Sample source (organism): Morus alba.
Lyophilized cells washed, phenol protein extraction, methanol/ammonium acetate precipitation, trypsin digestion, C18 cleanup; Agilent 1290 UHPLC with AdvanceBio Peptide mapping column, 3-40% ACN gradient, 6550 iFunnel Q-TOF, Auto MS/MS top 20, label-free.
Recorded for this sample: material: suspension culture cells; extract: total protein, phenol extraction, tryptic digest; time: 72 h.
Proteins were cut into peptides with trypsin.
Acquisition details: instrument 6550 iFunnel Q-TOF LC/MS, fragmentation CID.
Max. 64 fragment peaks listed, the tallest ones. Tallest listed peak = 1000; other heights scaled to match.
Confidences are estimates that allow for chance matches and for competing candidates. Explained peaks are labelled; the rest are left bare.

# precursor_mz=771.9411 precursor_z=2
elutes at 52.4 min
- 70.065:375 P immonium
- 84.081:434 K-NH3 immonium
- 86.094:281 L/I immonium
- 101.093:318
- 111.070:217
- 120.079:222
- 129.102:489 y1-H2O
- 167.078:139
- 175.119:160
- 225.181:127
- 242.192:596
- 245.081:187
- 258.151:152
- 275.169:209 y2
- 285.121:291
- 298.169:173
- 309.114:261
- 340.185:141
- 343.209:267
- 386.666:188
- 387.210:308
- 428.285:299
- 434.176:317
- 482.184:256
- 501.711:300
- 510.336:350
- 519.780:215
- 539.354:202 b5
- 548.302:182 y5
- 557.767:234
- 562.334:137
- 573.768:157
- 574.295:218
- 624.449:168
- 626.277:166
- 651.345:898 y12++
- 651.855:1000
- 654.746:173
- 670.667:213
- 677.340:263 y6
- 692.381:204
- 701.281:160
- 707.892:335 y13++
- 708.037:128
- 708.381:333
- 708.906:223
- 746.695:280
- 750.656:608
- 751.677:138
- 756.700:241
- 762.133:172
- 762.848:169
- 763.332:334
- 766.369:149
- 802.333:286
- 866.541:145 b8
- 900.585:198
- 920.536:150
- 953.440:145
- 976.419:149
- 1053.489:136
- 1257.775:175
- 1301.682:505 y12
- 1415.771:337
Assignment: KLPSILVDESSVQK - 90%
Mods: none
Precursor error: +0.8 ppm
Intensity explained: 25%
Cleavages seen: 6 of 13
Protein match: Proteasome subunit alpha type (L484_009634, W9R4F2)
Location: 51-64
Measured neutral mass: 1541.868 Da
Order not fixed by the main ion series: P3-I5, L6-D8, S10-V12, Q13-K14